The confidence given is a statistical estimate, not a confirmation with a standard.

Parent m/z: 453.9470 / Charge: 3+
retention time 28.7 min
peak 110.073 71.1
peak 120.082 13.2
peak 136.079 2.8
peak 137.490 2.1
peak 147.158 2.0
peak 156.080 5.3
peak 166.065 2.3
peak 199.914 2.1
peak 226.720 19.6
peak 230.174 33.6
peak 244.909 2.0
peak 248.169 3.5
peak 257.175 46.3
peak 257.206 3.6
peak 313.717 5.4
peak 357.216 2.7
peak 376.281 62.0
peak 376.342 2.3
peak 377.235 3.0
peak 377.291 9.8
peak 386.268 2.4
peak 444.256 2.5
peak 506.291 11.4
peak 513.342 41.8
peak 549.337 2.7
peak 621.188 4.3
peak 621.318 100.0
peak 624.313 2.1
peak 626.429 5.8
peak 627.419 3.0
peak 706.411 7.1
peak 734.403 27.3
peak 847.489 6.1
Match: (tmt)-FEDLLHK(tmt) [99%]
PTMs: a TMT 6/10/11-plex tag on the N-terminus and a TMT 6/10/11-plex tag on K7; Elemental formula: C58[13C]8H104N12[15N]2O16; Calculated mass: 1358.7964 Da; Neutral mass: 1358.819 Da; Residues whose order the peaks leave open: F1-E2
Explained peaks:
110.07 Imm-H
120.08 Imm-F
230.17 cleaved tag
257.18 y2(2+)
313.72 y3(2+)
376.28 y1
377.29 y1 13C
506.29 b2
513.34 y2
621.32 b3
626.43 y3
706.41 a4
734.40 b4
847.49 b5

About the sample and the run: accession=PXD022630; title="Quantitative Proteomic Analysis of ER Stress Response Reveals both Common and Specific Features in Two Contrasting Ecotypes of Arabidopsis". Sample organism: Arabidopsis thaliana. The sample: material: whole seedlings. Digestion protease: trypsin. The spectra come from Q Exactive, and fragmentation was by HCD.